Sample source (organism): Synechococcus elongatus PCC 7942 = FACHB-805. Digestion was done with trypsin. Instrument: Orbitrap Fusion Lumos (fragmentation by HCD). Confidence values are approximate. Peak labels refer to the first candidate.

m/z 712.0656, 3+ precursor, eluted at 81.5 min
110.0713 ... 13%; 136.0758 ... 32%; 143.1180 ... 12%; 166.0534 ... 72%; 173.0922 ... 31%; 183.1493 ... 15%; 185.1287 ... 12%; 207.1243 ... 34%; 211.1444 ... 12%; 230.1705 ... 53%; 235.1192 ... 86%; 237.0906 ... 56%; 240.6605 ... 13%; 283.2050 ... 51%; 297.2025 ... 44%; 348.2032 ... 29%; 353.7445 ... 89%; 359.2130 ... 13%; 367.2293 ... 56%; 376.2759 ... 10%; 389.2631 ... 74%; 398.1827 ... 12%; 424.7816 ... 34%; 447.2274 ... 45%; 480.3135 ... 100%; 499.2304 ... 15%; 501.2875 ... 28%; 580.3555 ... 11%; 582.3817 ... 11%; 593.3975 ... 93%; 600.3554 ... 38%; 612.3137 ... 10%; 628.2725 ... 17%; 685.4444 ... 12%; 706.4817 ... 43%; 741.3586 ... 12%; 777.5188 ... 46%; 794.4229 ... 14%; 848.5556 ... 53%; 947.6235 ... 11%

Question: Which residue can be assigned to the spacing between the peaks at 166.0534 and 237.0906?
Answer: The peaks are 71.0372 apart, matching alanine (A) with residue mass 71.0371.

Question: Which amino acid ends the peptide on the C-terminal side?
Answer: M, methionine.

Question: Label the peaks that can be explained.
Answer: 166.05 = y1, 237.09 = y2, 447.23 = y4, 794.42 = y7, 367.23 = b1, 480.31 = b2, 240.66 = b2^2, 593.40 = b3, 297.20 = b3^2, 706.48 = b4, 353.74 = b4^2, 777.52 = b5, 389.26 = b5^2, 848.56 = b6, 424.78 = b6^2, 947.62 = b7, 173.09 = y2-CH4SO, 580.36 = b9-H2O^2, 183.15 = IP-CO internal, 185.13 = LA internal, 207.12 = PH-CO internal, 211.14 = IP internal, 235.12 = PH internal, 348.20 = PHI internal, 398.18 = YPH internal, 499.23 = TYPH internal, 110.07 = H immonium, 136.08 = Y immonium, 230.17 = tag ion

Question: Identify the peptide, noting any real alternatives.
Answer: [TMT6plex]-HLILAAVETYPHIPIAM[Oxidation]
Estimated confidence: 90%

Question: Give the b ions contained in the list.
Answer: b1, b2, b3, b4, b5, b6 and b7.

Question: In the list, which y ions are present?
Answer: y1, y2, y4 and y7.